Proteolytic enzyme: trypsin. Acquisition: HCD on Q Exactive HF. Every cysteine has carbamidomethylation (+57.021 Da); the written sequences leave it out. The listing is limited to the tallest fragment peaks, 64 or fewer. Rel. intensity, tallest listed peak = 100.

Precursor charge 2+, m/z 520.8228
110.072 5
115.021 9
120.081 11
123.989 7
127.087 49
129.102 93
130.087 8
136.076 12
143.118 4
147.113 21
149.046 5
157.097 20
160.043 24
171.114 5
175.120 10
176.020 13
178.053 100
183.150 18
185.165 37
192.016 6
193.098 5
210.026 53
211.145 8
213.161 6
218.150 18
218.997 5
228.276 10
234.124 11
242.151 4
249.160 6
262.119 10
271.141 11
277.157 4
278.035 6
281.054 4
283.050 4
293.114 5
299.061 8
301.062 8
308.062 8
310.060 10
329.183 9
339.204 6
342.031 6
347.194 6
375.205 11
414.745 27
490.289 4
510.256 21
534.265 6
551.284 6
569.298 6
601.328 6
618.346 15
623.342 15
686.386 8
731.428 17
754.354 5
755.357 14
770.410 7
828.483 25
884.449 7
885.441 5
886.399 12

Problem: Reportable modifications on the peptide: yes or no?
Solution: No modifications to list.

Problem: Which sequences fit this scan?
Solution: LVPLQETIK
Confidence: very strong, 99%
Competing matches: none found

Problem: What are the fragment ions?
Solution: 129.10 y1-H2O | 130.09 y1-NH3 | 147.11 y1 | 185.17 a2 | 213.16 b2 | 414.75 y7^2 | 490.29 y4 | 618.35 y5 | 731.43 y6 | 828.48 y7
Looks chimeric with: GVNFIYEAK, 2+, precursor 520.78. Ions: 157.10 b2 | 218.15 y2 | 271.14 b3 | 347.19 y3 | 510.26 y4 | 623.34 y5 | 770.41 y6 | 884.45 y7